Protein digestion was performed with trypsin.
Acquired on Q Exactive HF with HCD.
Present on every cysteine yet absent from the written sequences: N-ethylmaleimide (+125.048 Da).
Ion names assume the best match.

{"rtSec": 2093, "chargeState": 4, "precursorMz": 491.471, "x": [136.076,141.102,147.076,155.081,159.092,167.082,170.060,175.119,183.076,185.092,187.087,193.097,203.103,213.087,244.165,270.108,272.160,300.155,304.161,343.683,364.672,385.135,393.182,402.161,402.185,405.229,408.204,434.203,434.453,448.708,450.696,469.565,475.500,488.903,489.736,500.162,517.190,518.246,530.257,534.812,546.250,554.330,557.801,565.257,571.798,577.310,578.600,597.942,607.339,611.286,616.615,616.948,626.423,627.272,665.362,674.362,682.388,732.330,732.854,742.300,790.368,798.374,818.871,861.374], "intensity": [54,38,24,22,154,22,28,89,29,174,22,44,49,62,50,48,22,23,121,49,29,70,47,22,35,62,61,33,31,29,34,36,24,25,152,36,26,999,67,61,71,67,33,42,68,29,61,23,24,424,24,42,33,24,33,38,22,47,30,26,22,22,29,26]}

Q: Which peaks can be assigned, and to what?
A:
175.119 → y1
304.161 → y2
530.257 → y4
343.683 → y5++
408.204 → y6++
489.736 → y7++
518.246 → y8++
611.286 → y9++
565.257 → y12+++
616.615 → y14+++
213.087 → b2
270.108 → b3
385.135 → b4
500.162 → b5
742.300 → b6
798.374 → y6-NH3
185.092 → a2
155.081 → internal PG
627.272 → internal PGDDK[GG]
136.076 → Imm-Y
159.092 → Imm-W
616.948 → y14+++ 13C

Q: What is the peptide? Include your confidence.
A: DPGDDK[GG]WGYERPEER
Match confidence: 99%
Not ruled out: none in contention

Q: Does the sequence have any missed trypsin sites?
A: No.

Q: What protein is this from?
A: Probable ubiquitin-conjugating enzyme E2 7 (ubc-7, P34477), residues 94 to 108.

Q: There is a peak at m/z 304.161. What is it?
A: That's y2 at m/z 304.161, in other words the last 2 residues (ER), charge 1+.

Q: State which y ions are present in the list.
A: y1, y2, y4, y5, y6, y7, y8, y9, y12 and y14.